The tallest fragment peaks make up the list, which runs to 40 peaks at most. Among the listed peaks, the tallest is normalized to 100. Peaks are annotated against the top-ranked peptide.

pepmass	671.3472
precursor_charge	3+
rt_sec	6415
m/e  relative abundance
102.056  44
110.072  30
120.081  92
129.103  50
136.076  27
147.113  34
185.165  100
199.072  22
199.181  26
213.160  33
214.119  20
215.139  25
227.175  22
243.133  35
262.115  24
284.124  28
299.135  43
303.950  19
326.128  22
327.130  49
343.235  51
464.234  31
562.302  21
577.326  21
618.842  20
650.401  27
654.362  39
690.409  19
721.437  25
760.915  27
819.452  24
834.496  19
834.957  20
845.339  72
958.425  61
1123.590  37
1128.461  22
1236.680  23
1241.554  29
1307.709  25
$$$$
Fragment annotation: y1 = 147.113, y3 = 343.235, y6 = 650.401, y7 = 721.437, y10 = 1123.590, y10^2 = 562.302, y11 = 1236.680, y11^2 = 618.842, y12 = 1307.709, y12^2 = 654.362, y14^2 = 760.915, y1-H2O = 129.103, b2-H2O = 199.072, b4-H2O = 327.130, a1 = 102.056, internal NV = 214.119, internal EL-CO = 215.139, internal EL = 243.133, Imm-H = 110.072, Imm-F = 120.081
ID: ESGAFNVALC[+57.0215]ELAGHLPVK, 90%
Modified residues: carbamidomethylation on C10; Elemental formula: C89H142N24O27S; Theoretical neutral mass: 2011.0197 Da; Precursor mass error: +0.0 ppm; Intensity explained: 51%; Bond coverage: 8 of 18; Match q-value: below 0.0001; Organism: Mus musculus; Precursor neutral mass: 2011.020 Da; Order not shown by the fragments: E1-F5, N6-V7, C10-L12, G14-L16, P17-V18

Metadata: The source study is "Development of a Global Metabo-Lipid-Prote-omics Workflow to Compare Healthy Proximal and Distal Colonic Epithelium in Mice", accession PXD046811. Species: Mus musculus. The sample: genotype: wild type; health: healthy. Proteolytic enzyme: trypsin. How were the spectra acquired? On Q Exactive HF-X, using HCD.